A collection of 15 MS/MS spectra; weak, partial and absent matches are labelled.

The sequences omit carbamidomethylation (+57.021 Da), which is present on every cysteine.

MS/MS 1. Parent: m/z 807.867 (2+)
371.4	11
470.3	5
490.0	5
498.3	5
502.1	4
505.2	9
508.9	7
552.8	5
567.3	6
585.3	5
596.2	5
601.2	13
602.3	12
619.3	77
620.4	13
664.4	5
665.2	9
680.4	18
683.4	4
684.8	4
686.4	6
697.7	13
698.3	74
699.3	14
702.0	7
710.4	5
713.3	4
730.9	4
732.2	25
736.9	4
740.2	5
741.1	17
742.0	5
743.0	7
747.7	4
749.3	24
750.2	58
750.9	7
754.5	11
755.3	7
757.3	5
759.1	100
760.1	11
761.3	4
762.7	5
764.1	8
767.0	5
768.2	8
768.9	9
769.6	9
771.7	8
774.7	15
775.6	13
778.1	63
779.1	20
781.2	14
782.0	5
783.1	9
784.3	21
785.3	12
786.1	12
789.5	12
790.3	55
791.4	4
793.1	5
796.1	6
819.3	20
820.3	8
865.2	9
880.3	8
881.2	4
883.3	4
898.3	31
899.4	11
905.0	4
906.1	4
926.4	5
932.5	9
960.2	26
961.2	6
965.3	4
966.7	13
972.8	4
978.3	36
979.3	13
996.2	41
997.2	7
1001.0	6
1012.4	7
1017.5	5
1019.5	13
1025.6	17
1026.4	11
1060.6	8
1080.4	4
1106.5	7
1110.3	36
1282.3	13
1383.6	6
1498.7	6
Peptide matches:
1. IVS[+79.9663]ESSLSINGDTNV (high)
2. IVSES[+79.9663]SLSINGDTNV (very low)
Molecular formula: C63H108N17O30P
Calculated mass: 1613.7186 Da
Intensity explained: 52%
Bonds covered: 9 of 14
Peak assignments under the best match: 505.2 = y5, 619.3 = y6, 732.2 = y7, 819.3 = y8, 932.5 = y9, 1019.5 = y10, 1106.5 = y11, 596.2 = b5, 683.4 = b6, 796.1 = b7, 883.3 = b8, 996.2 = b9, 1110.3 = b10, 1282.3 = b12, 1383.6 = b13, 601.2 = y6-H2O, 498.3 = b5-H3PO4, 585.3 = b6-H3PO4, 665.2 = b6-H2O, 698.3 = b7-H3PO4, 778.1 = b7-H2O, 865.2 = b8-H2O, 898.3 = b9-H3PO4, 978.3 = b9-H2O, 1012.4 = b10-H3PO4, 759.1 = precursor-H3PO4++, 620.4 = y6 iso1, 699.3 = b7-H3PO4 iso1, 779.1 = b7-H2O iso1, 820.3 = y8 iso1, 899.4 = b9-H3PO4 iso1, 979.3 = b9-H2O iso1, 997.2 = b9 iso1

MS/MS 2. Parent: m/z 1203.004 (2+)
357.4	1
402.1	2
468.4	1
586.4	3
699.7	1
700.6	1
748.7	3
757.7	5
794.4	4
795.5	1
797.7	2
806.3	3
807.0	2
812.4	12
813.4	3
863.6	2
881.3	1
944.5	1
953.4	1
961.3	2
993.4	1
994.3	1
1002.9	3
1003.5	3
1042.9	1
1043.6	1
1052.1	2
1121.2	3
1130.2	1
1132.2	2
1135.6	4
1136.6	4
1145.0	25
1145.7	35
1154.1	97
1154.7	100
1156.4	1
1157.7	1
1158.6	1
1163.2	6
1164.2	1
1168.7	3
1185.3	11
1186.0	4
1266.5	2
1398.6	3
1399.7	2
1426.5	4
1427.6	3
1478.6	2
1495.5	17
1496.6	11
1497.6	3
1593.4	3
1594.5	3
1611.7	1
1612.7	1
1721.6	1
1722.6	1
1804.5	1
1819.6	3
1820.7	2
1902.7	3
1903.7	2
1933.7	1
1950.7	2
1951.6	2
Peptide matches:
1. [+42.0106]-MEVYNDDTEMRS[+79.9663]PETQPIK (very high)
Molecular formula: C97H154N25O40PS2
Calculated mass: 2403.9964 Da
Intensity explained: 41%
Bonds covered: 6 of 18
Peak assignments: 586.4 = y5, 812.4 = y7, 1135.6 = y9, 1266.5 = y10, 806.3 = y13++, 1426.5 = b11, 1593.4 = b12, 1819.6 = b14, 1168.7 = y10-H3PO4, 757.7 = y13-H3PO4++, 1495.5 = b12-H3PO4, 1721.6 = b14-H3PO4, 1902.7 = b15-H2O, 1950.7 = b16-H3PO4, 1154.1 = precursor-H3PO4++, 813.4 = y7 iso1, 1427.6 = b11 iso1, 1594.5 = b12 iso1, 1722.6 = b14-H3PO4 iso1, 1820.7 = b14 iso1, 1951.6 = b16-H3PO4 iso1

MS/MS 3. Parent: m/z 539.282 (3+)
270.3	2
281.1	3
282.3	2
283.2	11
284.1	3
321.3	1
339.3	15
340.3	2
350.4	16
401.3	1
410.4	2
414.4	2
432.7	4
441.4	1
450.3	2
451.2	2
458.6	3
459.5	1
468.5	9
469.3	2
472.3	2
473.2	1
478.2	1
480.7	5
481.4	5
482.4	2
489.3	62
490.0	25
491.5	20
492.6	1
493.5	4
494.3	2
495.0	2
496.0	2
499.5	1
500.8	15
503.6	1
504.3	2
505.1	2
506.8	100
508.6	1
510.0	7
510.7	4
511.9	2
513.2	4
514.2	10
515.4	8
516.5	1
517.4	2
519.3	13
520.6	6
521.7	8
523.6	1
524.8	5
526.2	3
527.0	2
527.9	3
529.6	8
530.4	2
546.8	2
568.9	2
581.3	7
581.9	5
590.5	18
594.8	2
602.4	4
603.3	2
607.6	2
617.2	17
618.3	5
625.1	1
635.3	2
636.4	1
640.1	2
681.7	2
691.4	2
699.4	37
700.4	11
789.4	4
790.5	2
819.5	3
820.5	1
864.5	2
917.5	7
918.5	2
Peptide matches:
1. RIS[+79.9663]PTPGKPSGPVSR (high)
2. RISPT[+79.9663]PGKPSGPVSR (very low)
Molecular formula: C66H115N22O23P
Calculated mass: 1614.8243 Da
Intensity explained: 46%
Bonds covered: 6 of 14
Peak assignments under the best match: 602.4 = y6, 699.4 = y7, 350.4 = y7++, 414.4 = y8++, 491.5 = y10++, 590.5 = y12++, 270.3 = b2, 635.3 = b5, 789.4 = b7, 917.5 = b8, 617.2 = b5-H2O, 819.5 = b8-H3PO4, 339.3 = b3-H3PO4 or b9+++, 506.8 = precursor-H3PO4+++, 603.3 = y6 iso1, 636.4 = b5 iso1, 700.4 = y7 iso1, 790.5 = b7 iso1, 820.5 = b8-H3PO4 iso1, 918.5 = b8 iso1

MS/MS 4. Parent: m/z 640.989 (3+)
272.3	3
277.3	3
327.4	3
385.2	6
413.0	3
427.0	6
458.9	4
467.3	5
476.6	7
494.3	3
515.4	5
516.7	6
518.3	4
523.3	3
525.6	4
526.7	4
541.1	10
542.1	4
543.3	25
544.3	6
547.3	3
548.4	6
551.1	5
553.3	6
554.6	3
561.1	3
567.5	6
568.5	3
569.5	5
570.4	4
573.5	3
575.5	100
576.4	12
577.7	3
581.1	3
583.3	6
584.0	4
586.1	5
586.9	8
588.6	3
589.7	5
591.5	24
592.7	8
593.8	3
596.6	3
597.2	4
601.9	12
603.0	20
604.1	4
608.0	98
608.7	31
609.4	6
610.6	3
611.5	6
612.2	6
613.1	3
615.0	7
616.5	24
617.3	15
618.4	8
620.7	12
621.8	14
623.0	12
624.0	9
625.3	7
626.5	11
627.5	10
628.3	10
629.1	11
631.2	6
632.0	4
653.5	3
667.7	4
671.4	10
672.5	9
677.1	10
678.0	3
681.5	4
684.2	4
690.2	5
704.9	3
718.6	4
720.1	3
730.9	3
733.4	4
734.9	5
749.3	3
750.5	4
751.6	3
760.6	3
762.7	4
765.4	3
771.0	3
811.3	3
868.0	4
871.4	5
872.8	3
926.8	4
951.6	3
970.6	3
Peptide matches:
1. SDRKS[+79.9663]PTVVTVQPSSPR (low)
2. S[+79.9663]DRKSPTVVTVQPSSPR (very low)
3. SDRKSPT[+79.9663]VVTVQPSSPR (very low)
4. SDRKSPTVVT[+79.9663]VQPSSPR (very low)
Peak assignments under the best match: 543.3 = y5, 671.4 = y6, 871.4 = y8, 970.6 = y9, 608.0 = precursor-H3PO4+++, 544.3 = y5 iso1

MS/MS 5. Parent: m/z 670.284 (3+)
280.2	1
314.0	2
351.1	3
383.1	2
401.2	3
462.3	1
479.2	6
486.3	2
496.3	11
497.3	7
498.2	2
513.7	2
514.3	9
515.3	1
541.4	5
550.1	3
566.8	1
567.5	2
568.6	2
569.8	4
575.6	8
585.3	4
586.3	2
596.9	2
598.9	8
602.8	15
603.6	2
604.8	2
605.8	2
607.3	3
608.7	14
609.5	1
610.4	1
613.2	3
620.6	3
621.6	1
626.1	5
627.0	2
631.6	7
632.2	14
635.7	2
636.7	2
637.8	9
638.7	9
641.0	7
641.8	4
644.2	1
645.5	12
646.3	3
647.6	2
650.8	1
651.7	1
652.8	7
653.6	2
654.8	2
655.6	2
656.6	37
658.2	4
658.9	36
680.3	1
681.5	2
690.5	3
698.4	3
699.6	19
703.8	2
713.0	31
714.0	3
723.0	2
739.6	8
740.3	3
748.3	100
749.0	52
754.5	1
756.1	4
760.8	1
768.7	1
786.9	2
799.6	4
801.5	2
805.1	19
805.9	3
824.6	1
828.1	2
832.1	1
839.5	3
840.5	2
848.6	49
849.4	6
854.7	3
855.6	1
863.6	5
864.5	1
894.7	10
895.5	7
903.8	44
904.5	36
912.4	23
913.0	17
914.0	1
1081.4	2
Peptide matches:
1. GQQSIAIDDS[+79.9663]NTSGHENR (moderate)
2. GQQSIAIDDSNTS[+79.9663]GHENR (very low)
3. GQQSIAIDDSNT[+79.9663]SGHENR (very low)
Peak assignments under the best match: 1081.4 = y9, 541.4 = y9++, 598.9 = y10++, 656.6 = y11++, 713.0 = y12++, 748.3 = y13++, 805.1 = y14++, 848.6 = y15++, 912.4 = y16++, 608.7 = y16+++, 314.0 = b3, 514.3 = b5, 585.3 = b6, 698.4 = b7, 799.6 = y15-H3PO4++, 863.6 = y16-H3PO4++, 496.3 = b5-H2O, 699.6 = b13++ or y13-H3PO4++, 637.8 = precursor-H3PO4+++, 515.3 = b5 iso1, 586.3 = b6 iso1

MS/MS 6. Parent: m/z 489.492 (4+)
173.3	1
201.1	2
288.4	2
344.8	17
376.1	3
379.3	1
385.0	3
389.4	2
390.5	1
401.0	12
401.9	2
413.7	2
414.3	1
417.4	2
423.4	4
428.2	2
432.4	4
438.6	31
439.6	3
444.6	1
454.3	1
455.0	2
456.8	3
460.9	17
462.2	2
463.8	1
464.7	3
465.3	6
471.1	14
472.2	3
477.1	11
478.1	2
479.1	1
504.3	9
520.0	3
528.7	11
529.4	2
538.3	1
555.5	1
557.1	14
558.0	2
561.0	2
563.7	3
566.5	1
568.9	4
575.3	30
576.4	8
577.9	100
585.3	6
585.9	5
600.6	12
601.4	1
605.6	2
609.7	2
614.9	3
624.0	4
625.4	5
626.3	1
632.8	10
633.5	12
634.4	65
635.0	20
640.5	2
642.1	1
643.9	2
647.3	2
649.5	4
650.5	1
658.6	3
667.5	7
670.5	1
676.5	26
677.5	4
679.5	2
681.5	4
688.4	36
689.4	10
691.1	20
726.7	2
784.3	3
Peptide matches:
1. KAS[+79.9663]SGSADRDVILADLEK (low)
2. KASS[+79.9663]GSADRDVILADLEK (very low)
3. KASSGS[+79.9663]ADRDVILADLEK (very low)
Peak assignments under the best match: 504.3 = y4, 575.3 = y5, 688.4 = y6, 344.8 = y6++, 643.9 = y11++, 784.3 = b8, 471.1 = b9++, 577.9 = b11++, 634.4 = b12++, 691.1 = b13++, 585.3 = b12-H3PO4++, 528.7 = b10++ or b11-H3PO4++, 576.4 = y5 iso1, 689.4 = y6 iso1

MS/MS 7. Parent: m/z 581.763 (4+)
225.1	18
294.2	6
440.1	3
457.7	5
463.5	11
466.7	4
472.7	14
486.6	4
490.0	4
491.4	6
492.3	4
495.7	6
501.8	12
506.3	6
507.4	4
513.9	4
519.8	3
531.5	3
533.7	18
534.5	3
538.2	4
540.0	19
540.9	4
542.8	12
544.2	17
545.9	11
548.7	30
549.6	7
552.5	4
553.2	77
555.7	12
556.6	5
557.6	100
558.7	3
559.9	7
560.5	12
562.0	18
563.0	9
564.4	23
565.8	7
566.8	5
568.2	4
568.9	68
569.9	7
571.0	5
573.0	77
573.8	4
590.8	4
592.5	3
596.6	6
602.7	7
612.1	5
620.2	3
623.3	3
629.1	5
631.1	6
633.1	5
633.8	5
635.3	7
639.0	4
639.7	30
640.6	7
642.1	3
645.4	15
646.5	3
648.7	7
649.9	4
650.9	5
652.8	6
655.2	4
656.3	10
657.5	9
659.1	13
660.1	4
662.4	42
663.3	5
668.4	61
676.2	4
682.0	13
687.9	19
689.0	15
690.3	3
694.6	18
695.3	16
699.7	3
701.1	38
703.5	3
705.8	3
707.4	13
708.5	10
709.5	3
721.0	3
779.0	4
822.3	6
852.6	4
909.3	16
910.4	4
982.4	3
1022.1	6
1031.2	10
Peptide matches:
1. SHS[+79.9663]QTFSRPLGHSDDTSASVK (low)
2. SHSQT[+79.9663]FSRPLGHSDDTSASVK (very low)
3. S[+79.9663]HSQTFSRPLGHSDDTSASVK (very low)
4. SHSQTFS[+79.9663]RPLGHSDDTSASVK (very low)
Peak assignments under the best match: 491.4 = y5, 707.4 = y7, 909.3 = y9, 568.9 = y16+++, 701.1 = y19+++, 225.1 = b2, 472.7 = b12+++, 501.8 = b13+++, 540.0 = b14+++, 668.4 = y19-H3PO4+++, 294.2 = b3-H3PO4, 590.8 = b11-H3PO4++, 1031.2 = b19-H2O++, 545.9 = b15-H3PO4+++ or b9-H2O++, 557.6 = precursor-H3PO4++++, 910.4 = y9 iso1

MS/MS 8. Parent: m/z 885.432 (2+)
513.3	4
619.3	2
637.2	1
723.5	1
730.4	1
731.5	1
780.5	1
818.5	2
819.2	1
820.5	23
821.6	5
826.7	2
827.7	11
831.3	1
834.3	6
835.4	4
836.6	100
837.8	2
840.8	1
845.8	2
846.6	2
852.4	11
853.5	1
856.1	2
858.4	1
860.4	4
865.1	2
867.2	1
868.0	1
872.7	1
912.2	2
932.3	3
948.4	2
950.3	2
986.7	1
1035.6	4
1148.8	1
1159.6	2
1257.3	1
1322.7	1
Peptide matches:
1. [+42.0106]-S[+79.9663]THSSISQPPLPLAGR (moderate)
2. [+42.0106]-ST[+79.9663]HSSISQPPLPLAGR (very low)
Peak assignments under the best match: 513.3 = y5, 820.5 = y8, 1035.6 = y10, 950.3 = b8, 637.2 = b6-H3PO4, 852.4 = b8-H3PO4, 932.3 = b8-H2O, 1159.6 = b11-H3PO4, 836.6 = precursor-H3PO4++, 821.6 = y8 iso1, 853.5 = b8-H3PO4 iso1

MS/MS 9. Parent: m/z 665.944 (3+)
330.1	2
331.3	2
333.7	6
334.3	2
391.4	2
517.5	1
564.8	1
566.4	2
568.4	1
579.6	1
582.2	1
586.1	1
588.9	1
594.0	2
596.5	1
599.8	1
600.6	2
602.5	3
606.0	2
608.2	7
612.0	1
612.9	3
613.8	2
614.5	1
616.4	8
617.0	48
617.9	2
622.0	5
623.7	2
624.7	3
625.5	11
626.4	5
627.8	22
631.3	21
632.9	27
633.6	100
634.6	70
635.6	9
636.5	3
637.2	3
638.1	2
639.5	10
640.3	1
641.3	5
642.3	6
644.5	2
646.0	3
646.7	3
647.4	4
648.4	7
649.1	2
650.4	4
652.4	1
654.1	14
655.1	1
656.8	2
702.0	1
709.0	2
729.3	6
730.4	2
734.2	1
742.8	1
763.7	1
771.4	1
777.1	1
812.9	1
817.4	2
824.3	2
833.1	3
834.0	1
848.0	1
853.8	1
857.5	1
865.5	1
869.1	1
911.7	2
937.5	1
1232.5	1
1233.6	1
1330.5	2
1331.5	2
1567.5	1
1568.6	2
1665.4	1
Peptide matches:
1. SSS[+79.9663]GSRSPPYEDGYDRR (very low)
2. SS[+79.9663]SGSRSPPYEDGYDRR (very low)
3. SSSGSRS[+79.9663]PPYEDGYDRR (very low)
4. S[+79.9663]SSGSRSPPYEDGYDRR (very low)
Peak assignments under the best match: 333.7 = y5++, 391.4 = y6++, 637.2 = y16+++, 642.3 = b6, 729.3 = b7, 833.1 = b15++, 648.4 = y5-H2O, 625.5 = y10-H2O++, 631.3 = b7-H3PO4, 1232.5 = b12-H3PO4, 617.0 = b12-H3PO4++, 633.6 = precursor-H3PO4+++, 730.4 = b7 iso1, 1233.6 = b12-H3PO4 iso1

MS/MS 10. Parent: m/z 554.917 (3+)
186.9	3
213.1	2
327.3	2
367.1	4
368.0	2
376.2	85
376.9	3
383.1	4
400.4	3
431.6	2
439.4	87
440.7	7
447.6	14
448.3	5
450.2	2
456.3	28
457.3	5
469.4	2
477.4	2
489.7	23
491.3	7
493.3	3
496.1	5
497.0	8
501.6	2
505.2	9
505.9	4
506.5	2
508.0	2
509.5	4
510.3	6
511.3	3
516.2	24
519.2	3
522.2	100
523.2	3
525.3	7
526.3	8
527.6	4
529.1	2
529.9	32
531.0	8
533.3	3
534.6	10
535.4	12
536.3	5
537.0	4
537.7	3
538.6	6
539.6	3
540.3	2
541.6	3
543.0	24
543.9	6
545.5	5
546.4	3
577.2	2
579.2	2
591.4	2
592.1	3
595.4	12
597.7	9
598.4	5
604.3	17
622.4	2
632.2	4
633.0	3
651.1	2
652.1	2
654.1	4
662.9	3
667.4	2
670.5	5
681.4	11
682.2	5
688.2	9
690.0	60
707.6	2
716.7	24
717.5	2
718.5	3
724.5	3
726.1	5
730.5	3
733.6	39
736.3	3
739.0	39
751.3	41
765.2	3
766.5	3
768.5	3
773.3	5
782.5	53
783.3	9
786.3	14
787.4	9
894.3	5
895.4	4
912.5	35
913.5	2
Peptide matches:
1. LVNEPETEPSS[+79.9663]PQR (moderate)
2. LVNEPETEPS[+79.9663]SPQR (very low)
Peak assignments under the best match: 751.3 = y6, 376.2 = y6++, 604.3 = y10++, 213.1 = b2, 456.3 = b4, 912.5 = b8, 505.2 = b9++, 595.4 = y10-H2O++, 535.4 = b5-H2O, 522.2 = precursor-H3PO4+++, 457.3 = b4 iso1, 913.5 = b8 iso1

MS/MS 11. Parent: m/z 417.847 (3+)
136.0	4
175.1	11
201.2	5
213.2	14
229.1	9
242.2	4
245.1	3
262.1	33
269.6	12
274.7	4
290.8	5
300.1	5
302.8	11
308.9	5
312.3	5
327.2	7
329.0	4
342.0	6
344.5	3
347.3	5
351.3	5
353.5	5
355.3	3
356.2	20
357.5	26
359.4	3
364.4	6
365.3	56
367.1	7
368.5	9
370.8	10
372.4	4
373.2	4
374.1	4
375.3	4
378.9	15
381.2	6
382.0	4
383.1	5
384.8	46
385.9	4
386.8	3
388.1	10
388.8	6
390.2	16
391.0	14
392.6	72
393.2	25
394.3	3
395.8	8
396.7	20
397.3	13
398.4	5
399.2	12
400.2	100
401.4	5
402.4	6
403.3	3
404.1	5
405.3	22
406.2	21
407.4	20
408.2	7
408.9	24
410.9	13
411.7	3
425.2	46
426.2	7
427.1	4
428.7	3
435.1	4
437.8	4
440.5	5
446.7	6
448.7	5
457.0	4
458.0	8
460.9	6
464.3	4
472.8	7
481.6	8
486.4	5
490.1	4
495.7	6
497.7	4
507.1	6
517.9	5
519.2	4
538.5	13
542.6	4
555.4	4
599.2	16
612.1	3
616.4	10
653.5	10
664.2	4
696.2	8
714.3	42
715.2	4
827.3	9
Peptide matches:
1. S[+79.9663]KSSEDIYSR (moderate)
2. SKS[+79.9663]SEDIYSR (very low)
3. SKSS[+79.9663]EDIYSR (very low)
Peak assignments under the best match: 175.1 = y1, 262.1 = y2, 425.2 = y3, 213.2 = y3++, 269.6 = y4++, 383.1 = b3, 599.2 = b5, 714.3 = b6, 827.3 = b7, 616.4 = b6-H3PO4, 365.3 = b7-H3PO4++, 405.3 = b7-H2O++, 384.8 = precursor-H3PO4+++, 136.0 = imm. Y, 715.2 = b6 iso1

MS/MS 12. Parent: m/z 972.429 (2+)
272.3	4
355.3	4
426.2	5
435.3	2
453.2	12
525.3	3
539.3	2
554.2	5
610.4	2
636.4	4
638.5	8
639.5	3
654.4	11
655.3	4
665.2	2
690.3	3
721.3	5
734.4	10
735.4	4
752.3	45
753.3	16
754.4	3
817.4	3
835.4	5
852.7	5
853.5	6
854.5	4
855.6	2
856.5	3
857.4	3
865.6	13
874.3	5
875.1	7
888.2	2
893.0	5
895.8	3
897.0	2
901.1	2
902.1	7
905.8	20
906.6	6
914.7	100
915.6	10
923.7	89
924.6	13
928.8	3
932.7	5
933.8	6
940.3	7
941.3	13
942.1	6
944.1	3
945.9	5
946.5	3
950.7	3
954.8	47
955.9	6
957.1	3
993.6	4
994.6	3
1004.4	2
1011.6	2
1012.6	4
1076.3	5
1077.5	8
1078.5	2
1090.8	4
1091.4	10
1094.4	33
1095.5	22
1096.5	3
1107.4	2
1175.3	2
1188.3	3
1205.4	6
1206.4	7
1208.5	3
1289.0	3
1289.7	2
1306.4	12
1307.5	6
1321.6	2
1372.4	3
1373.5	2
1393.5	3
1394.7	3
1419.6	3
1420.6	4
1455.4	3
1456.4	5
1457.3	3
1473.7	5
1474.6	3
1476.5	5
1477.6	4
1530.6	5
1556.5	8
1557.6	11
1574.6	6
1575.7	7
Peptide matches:
1. VPEAQITNSAT[+79.9663]PTTT[+79.9663]PR (high)
Molecular formula: C75H128N22O34P2
Calculated mass: 1942.8439 Da
Intensity explained: 45%
Bonds covered: 11 of 16
Peak assignments: 272.3 = y2, 453.2 = y3, 554.2 = y4, 752.3 = y6, 1004.4 = y8, 1091.4 = y9, 1205.4 = y10, 1306.4 = y11, 1419.6 = y12, 525.3 = b5, 638.5 = b6, 853.5 = b8, 1011.6 = b10, 1289.7 = b12, 355.3 = y3-H3PO4, 654.4 = y6-H3PO4, 734.4 = y6-H2O, 1107.4 = y10-H3PO4, 1208.5 = y11-H3PO4, 1321.6 = y12-H3PO4, 1530.6 = y13-NH3, 865.6 = y15-H2O++, 721.3 = b7-H2O, 1094.4 = b11-H3PO4, 1473.7 = b14-H2O, 1574.6 = b15-H3PO4, 610.4 = a6, 923.7 = precursor-H3PO4++, 639.5 = b6 iso1, 753.3 = y6 iso1, 854.5 = b8 iso1, 1095.5 = b11-H3PO4 iso1, 1307.5 = y11 iso1, 1575.7 = b15-H3PO4 iso1

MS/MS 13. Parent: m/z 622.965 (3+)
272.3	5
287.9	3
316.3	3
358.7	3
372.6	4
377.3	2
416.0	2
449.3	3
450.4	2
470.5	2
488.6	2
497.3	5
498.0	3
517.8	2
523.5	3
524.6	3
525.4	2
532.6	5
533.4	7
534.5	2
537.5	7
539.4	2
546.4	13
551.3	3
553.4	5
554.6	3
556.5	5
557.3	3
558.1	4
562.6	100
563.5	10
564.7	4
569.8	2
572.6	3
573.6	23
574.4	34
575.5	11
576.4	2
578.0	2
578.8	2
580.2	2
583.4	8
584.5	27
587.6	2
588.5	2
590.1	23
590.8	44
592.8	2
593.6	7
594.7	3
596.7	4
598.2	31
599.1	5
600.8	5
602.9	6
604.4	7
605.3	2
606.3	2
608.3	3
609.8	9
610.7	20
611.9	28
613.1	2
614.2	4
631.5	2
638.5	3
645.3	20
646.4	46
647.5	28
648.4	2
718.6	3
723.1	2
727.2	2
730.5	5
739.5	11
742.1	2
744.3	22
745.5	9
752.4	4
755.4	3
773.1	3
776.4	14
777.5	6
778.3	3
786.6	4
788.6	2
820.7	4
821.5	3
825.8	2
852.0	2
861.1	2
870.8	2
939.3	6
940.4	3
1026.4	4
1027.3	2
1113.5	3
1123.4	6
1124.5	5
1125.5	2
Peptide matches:
1. KS[+79.9663]PTHIPSYMAPTASAK (very high)
Molecular formula: C79H128N21O27PS
Calculated mass: 1865.8747 Da
Intensity explained: 51%
Bonds covered: 5 of 16
Peak assignments: 574.4 = y6, 645.3 = y7, 776.4 = y8, 1026.4 = y10, 562.6 = y11++, 744.3 = b6, 546.4 = b9++, 611.9 = b10++, 609.8 = y12-H2O++, 533.4 = b5-H3PO4, 646.4 = b6-H3PO4, 497.3 = b9-H3PO4++, 598.2 = b11-H3PO4++, 590.8 = precursor-H3PO4+++, 534.5 = b5-H3PO4 iso1, 575.5 = y6 iso1, 745.5 = b6 iso1, 777.5 = y8 iso1, 1027.3 = y10 iso1

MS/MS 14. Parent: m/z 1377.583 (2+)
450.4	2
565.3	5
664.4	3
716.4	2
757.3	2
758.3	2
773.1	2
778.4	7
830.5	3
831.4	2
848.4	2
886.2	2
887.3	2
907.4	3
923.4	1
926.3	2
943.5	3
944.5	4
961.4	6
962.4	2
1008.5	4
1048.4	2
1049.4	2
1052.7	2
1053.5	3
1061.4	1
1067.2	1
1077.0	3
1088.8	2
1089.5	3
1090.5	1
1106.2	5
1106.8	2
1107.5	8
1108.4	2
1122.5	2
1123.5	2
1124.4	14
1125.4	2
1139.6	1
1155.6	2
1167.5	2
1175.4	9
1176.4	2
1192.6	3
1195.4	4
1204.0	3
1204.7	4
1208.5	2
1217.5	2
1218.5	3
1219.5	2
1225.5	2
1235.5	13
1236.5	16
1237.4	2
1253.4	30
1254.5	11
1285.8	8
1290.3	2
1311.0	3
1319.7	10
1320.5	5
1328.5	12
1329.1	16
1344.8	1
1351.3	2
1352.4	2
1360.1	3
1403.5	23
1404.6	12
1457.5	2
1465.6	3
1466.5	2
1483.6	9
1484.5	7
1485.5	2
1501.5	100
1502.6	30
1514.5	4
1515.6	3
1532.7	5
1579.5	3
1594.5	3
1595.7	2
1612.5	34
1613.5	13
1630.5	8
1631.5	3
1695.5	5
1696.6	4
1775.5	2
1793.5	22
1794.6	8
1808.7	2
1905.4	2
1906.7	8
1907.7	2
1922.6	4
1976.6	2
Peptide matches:
1. ALYGESINLYEPNDS[+79.9663]TENVDDSTK (high)
2. ALYGESINLYEPNDST[+79.9663]ENVDDSTK (very low)
Molecular formula: C113H173N28O50P
Calculated mass: 2753.1593 Da
Intensity explained: 74%
Bonds covered: 13 of 23
Peak assignments under the best match: 450.4 = y4, 565.3 = y5, 664.4 = y6, 778.4 = y7, 907.4 = y8, 1008.5 = y9, 1175.4 = y10, 1290.3 = y11, 1501.5 = y13, 1630.5 = y14, 1793.5 = y15, 1906.7 = y16, 1204.0 = y21++, 961.4 = b9, 1124.4 = b10, 1253.4 = b11, 1579.5 = b14, 1192.6 = y11-H3PO4, 1403.5 = y13-H3PO4, 1483.6 = y13-H2O, 1532.7 = y14-H3PO4, 1612.5 = y14-H2O, 1695.5 = y15-H3PO4, 1775.5 = y15-H2O, 1808.7 = y16-H3PO4, 1922.6 = y17-H3PO4, 716.4 = b7-H2O, 830.5 = b8-H2O, 943.5 = b9-H2O, 944.5 = b9-NH3, 1107.5 = b10-NH3, 1235.5 = b11-H2O, 1236.5 = b11-NH3, 1328.5 = precursor-H3PO4++, 962.4 = b9 iso1, 1108.4 = b10-NH3 iso1, 1125.4 = b10 iso1, 1176.4 = y10 iso1, 1237.4 = b11-NH3 iso1, 1254.5 = b11 iso1, 1502.6 = y13 iso1, 1613.5 = y14-H2O iso1, 1631.5 = y14 iso1, 1696.6 = y15-H3PO4 iso1, 1794.6 = y15 iso1, 1907.7 = y16 iso1

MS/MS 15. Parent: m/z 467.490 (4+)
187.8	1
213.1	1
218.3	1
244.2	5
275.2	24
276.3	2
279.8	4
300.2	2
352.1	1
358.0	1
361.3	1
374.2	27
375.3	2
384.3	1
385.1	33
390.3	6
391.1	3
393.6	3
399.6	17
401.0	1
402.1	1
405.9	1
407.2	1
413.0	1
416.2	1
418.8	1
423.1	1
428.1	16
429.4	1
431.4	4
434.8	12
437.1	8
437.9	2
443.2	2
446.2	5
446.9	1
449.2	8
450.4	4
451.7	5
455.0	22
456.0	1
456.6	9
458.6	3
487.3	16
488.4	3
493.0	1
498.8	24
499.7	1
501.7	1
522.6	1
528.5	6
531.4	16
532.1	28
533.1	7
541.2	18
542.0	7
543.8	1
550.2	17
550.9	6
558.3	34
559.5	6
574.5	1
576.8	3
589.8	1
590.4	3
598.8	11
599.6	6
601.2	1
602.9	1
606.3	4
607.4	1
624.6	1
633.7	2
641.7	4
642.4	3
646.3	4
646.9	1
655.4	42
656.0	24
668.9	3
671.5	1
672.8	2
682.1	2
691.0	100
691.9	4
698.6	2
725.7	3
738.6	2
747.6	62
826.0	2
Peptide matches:
1. RHRTLS[+79.9663]S[+79.9663]TPLALVGAK (very low)
2. RHRT[+79.9663]LS[+79.9663]STPLALVGAK (very low)
3. RHRTLS[+79.9663]ST[+79.9663]PLALVGAK (very low)
4. RHRT[+79.9663]LSS[+79.9663]TPLALVGAK (very low)
Peak assignments under the best match: 275.2 = y3, 374.2 = y4, 487.3 = y5, 558.3 = y6, 385.1 = y8++, 598.8 = b9++, 399.6 = b9+++, 655.4 = b10++, 691.0 = b11++, 747.6 = b12++, 498.8 = b12+++, 606.3 = b10-H3PO4++, 641.7 = b11-H3PO4++, 541.2 = b8-H2O++ or y6-NH3, 550.2 = b8++ or b9-H3PO4++, 375.3 = y4 iso1, 488.4 = y5 iso1, 559.5 = y6 iso1

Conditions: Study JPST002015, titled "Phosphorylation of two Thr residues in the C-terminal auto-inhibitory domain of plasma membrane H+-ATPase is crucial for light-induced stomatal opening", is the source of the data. The sample was prepared from Arabidopsis thaliana. Guard cell protoplasts stopped with TCA; urea lysis, reduction/alkylation, Lys-C/trypsin digestion, phosphopeptide enrichment by HAMMOC (lactic acid-modified titania); nanoLC-MS/MS on C18, LTQ-Orbitrap, DDA top-10. Digestion of the proteins employed trypsin. Data acquired on LTQ Orbitrap. Expect fragment mass errors of up to 0.5 m/z.